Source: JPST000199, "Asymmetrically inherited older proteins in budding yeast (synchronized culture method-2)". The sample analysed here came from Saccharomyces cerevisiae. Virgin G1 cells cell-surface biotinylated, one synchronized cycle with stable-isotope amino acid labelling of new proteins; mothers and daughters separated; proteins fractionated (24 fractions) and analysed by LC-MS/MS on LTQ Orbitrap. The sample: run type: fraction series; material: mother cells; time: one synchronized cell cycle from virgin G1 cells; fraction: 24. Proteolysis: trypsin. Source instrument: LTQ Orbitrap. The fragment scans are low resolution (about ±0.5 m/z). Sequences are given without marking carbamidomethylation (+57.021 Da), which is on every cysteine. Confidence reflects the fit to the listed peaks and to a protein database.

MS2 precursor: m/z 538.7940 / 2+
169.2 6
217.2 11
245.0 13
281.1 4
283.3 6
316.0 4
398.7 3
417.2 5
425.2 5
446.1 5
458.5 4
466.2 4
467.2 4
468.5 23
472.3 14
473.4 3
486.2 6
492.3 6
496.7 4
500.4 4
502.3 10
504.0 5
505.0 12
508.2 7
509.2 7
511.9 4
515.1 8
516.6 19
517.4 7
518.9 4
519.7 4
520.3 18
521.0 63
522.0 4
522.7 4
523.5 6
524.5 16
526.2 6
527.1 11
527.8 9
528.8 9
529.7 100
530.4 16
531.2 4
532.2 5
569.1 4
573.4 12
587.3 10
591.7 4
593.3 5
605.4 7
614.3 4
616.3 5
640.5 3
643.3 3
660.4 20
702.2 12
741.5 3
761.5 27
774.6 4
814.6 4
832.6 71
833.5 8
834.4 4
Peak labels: 472.3 y_4, 573.4 y_5 +T, 660.4 y_6 +S, 761.5 y_7 +T, 832.6 y_8 +A, 245.0 b_2 +IM, 605.4 b_6, 814.6 y_8-H2O, 587.3 b_6-H2O, 217.2 a_2, 529.7 parent-H2O²⁺, 473.4 y_4 M+1, 833.5 y_8 M+1
Top candidate: IMATSTPISR
Confidence: 0.99
Molecular formula: C45H81N13O15S
Intensity explained: 43%
Cleavages seen: 5 of 9
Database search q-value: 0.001
Taxon: Saccharomyces cerevisiae